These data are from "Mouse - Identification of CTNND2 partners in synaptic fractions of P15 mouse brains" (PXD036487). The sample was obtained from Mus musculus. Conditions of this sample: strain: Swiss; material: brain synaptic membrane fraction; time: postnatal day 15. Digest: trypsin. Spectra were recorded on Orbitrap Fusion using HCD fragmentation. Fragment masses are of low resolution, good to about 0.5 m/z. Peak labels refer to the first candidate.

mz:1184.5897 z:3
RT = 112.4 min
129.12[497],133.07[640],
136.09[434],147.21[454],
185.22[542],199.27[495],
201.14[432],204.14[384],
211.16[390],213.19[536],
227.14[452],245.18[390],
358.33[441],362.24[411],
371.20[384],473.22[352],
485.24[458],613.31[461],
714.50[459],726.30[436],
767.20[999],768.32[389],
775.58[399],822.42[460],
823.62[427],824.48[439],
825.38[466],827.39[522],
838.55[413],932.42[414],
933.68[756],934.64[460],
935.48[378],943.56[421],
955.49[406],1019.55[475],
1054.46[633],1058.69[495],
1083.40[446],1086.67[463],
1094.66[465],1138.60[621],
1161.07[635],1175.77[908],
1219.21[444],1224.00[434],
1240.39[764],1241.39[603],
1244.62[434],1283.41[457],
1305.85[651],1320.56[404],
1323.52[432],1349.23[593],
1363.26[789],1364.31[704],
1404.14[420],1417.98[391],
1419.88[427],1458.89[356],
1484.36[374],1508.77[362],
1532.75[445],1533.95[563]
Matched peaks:
y1: 147.21
y2: 204.14
y4: 362.24
y11: 1094.66
y15: 1532.75
y20^2+: 1058.69
y23^2+: 1240.39
y24^2+: 1305.85
y25^2+: 1363.26
y26^2+: 1419.88
b2: 227.14
b4: 485.24
b6: 714.50
y1-H2O: 129.12
a2: 199.27
b7 or y23^3+: 827.39
Leading candidate: LLEETQLDMSEFDNLLQPIIDTCTKDAISAGK
P(correct): 90%
Elemental formula: C153H251N37O55S2
Share of listed intensity explained: 26%
Bond coverage: 12 of 31
Protein match: Calcium homeostasis endoplasmic reticulum protein (Cherp, Q8CGZ0)